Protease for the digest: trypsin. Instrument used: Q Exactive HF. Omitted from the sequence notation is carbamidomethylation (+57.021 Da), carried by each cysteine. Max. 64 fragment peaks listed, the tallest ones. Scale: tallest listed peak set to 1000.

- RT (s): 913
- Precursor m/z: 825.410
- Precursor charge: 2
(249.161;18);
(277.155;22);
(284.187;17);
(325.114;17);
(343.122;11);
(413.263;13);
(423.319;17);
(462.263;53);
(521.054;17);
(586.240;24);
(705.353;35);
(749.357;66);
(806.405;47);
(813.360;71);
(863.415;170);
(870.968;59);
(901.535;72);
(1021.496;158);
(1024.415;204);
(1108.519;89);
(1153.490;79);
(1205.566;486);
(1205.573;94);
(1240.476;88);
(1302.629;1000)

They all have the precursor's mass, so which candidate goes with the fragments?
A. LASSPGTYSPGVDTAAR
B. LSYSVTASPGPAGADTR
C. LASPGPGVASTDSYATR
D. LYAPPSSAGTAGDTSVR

Chosen: D (LYAPPSSAGTAGDTSVR). The number of matched b and y ions is 0 for A, 0 for B, 1 for C and 9 for D.

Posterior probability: 0.99
Interpreted peaks:
- y_4, 462.263
- y_7, 705.353
- y_8, 806.405
- y_9, 863.415
- y_11, 1021.496
- y_12, 1108.519
- y_13, 1205.573
- y_14, 1302.629
- b_2, 277.155
- a_2, 249.161